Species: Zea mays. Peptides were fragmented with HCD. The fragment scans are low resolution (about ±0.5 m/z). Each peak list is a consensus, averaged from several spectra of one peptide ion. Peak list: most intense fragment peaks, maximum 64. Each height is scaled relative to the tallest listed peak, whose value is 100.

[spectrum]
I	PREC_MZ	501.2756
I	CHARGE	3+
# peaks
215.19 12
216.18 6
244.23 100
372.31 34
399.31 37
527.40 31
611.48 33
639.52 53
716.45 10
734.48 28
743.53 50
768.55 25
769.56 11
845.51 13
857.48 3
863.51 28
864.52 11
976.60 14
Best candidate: GRNVVIEQSFGAPK
Conf.: 0.90
Formula: C66H108N20O20
Calculated mass: 1500.8049 Da
Explained intensity: 79%
What each peak is:
y2: 244.23
y4: 372.31
y7: 734.48
y8: 863.51
y9: 976.60
b6: 639.52
b7: 768.55
y7-18: 716.45
y8-18: 845.51
a4: 399.31
a6: 611.48
b7 13C: 769.56
y8 13C: 864.52